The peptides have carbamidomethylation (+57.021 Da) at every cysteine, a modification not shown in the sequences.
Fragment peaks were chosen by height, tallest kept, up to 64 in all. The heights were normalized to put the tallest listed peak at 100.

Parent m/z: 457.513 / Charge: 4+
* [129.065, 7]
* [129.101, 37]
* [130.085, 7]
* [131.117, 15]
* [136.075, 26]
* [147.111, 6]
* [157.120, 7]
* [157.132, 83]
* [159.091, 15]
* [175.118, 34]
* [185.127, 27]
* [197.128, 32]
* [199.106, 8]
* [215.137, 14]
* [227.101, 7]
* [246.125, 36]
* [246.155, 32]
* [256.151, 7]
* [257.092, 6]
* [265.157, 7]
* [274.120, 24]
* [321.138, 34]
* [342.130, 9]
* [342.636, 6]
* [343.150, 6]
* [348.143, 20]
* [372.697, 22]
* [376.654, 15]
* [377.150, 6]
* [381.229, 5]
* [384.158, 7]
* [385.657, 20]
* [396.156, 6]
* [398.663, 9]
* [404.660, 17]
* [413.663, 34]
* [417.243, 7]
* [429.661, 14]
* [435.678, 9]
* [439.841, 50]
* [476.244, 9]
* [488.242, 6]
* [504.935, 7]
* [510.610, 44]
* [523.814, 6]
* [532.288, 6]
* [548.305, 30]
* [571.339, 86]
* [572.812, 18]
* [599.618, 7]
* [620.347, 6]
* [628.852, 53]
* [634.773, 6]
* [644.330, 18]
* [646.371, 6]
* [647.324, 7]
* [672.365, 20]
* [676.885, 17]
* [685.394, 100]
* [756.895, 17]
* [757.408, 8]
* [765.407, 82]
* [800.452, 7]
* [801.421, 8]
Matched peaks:
175.118 → y1 +R
246.155 → y2 +A
476.244 → y4 +TE
672.365 → y6 +PV
800.452 → y7 +K
571.339 → y10²⁺ +GKR
381.229 → y10³⁺
628.852 → y11²⁺ +D
685.394 → y12²⁺ +L
765.407 → y13²⁺ +C
510.610 → y13³⁺
548.305 → y14³⁺ +L
185.127 → b2 +AL
676.885 → y12-NH3²⁺
756.895 → y13-NH3²⁺
157.132 → a2
197.128 → internal PV
246.125 → internal LC-CO
274.120 → internal LC
Hits: {"ALLCLDGKRKPVTEAR": "firm, 99%"}
Share of listed intensity explained: 57%
Bond coverage: 10 of 15
From protein: Lactotransferrin (LTF, P02788)
Protein's organism: Homo sapiens
Observed mass: 1826.023 Da
Order not fixed by the main ion series: A1-L2, G7-R9, P11-V12, T13-E14

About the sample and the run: organism=Homo sapiens. Recorded for this sample: material: urine; method: MStern blot, Q Exactive, 75 min gradient, DDA. These are HCD spectra.